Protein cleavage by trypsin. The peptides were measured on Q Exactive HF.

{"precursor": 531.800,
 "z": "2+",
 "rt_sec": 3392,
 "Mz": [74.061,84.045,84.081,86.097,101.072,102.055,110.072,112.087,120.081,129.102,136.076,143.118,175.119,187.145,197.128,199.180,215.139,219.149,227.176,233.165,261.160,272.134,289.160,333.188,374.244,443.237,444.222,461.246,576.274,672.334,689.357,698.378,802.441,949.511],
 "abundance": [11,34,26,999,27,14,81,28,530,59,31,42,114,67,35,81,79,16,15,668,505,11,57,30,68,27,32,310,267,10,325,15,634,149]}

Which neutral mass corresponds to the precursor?
1061.585 Da = 2 × (m/z − 1.00728).

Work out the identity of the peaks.
175.119 is y1 | 333.188 is y3 | 461.246 is y4 | 576.274 is y5 | 689.357 is y6 | 802.441 is y7 | 949.511 is y8 | 261.160 is b2 | 374.244 is b3 | 443.237 is y4-H2O | 444.222 is y4-NH3 | 672.334 is y6-NH3 | 233.165 is a2 | 199.180 is int(LI-CO) | 227.176 is int(LI) | 74.061 is T immonium | 84.045 is Q-NH3 immonium | 86.097 is L/I immonium | 101.072 is Q immonium | 112.087 is R-NH3 immonium | 120.081 is F immonium

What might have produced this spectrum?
{"IFLIDQGTR": "99%"}

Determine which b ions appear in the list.
b2 and b3.

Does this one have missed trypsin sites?
Zero missed sites.